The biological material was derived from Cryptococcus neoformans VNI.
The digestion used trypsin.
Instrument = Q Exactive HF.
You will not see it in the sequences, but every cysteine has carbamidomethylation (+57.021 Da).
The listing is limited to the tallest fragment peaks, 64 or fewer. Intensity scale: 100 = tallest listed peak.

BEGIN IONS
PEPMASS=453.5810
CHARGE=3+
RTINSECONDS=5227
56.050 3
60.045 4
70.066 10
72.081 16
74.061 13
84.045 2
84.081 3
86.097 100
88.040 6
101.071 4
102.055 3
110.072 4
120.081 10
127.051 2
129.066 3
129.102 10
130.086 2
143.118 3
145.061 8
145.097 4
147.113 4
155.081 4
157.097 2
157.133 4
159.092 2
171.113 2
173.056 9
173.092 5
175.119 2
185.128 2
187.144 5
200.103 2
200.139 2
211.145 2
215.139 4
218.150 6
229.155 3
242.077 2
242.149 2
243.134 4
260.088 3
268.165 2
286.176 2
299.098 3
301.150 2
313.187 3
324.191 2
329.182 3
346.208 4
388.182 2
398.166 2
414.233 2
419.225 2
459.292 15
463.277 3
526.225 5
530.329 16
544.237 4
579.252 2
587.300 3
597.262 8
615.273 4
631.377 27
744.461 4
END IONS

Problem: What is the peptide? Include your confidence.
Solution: {"DGSGVGAALTALQAK": 0.99}

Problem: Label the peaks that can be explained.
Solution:
60.045	immonium S
72.081	immonium V
74.061	y_1++
84.045	immonium Q-NH3
84.081	immonium K-NH3
86.097	immonium L/I
88.040	a_1+
101.071	immonium Q
129.066	GA internal
129.102	y_1-H2O+
130.086	y_1-NH3+
145.061	a_2+
145.097	TA-CO internal
147.113	y_1+
155.081	TA-H2O internal
157.097	GV internal
157.133	AL-CO internal
173.056	b_2+
173.092	TA internal
185.128	AL internal
187.144	LT-CO internal
200.103	QA internal
200.139	y_2-H2O+
215.139	LT internal
218.150	y_2+
242.077	b_3-H2O+
242.149	LQ internal
260.088	b_3+
268.165	ALT-H2O internal
286.176	ALT internal
299.098	b_4-H2O+
301.150	GSGV internal
313.187	ALQ internal
329.182	y_3-NH3+
346.208	y_3+
398.166	b_5-H2O+
414.233	TALQ internal
459.292	y_4+
463.277	y_10-H2O++
526.225	b_7-H2O+
530.329	y_5+
544.237	b_7+
597.262	b_8-H2O+
615.273	b_8+
631.377	y_6+
744.461	y_7+

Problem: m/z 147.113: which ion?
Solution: The annotation at m/z 147.113 is y_1+, which stands for the last residue (K), charge 1+.

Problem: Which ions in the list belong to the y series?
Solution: y1, y2, y3, y4, y5, y6 and y7.